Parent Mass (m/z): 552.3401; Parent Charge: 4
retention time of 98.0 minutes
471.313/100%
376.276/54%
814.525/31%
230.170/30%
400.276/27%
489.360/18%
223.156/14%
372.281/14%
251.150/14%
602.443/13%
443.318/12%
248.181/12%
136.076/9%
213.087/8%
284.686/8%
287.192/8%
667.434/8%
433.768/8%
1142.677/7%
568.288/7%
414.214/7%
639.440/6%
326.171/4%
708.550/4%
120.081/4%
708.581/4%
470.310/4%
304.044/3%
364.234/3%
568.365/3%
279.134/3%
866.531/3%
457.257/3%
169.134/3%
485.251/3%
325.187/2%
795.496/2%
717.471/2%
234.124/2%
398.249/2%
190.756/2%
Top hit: (tmt)-GLAPVQAYLHIPDIIK(tmt)
How sure: 99%
Mods: a TMT 6/10/11-plex tag on the N-terminus and a TMT 6/10/11-plex tag on K16 | Backbone bonds with an ion: 13 of 15 | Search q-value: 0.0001 | Precursor neutral mass: 2205.331 Da
Fragment ions: 376.276 = y1, 489.360 = y2, 602.443 = y3, 717.471 = y4, 814.525 = y5, 287.192 = b1, 400.276 = b2, 471.313 = b3, 568.365 = b4, 667.434 = b5, 795.496 = b6, 866.531 = b7, 1142.677 = b9, 372.281 = a2, 443.318 = a3, 639.440 = a5, 213.087 = int. PD, 223.156 = int. LH-CO, 251.150 = int. LH, 325.187 = int. PVQ, 326.171 = int. IPD, 364.234 = int. LHI, 414.214 = int. YLH, 485.251 = int. AYLH, 136.076 = imm. Y, 230.170 = cleaved tag

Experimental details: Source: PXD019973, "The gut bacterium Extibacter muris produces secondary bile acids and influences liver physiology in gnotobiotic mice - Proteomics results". The sample under study is from Mus musculus. Mice were colonized from birth with the minimal microbiota Oligo-MM with or without Extibacter muris and fed a low-fat or high-fat diet for eight weeks. Liver proteomes were measured by TMT-labelled untargeted proteomics to assess the effect of E. muris colonization. Sample details: material: liver. The proteins had been digested by trypsin. Instrument of acquisition: Q Exactive HF.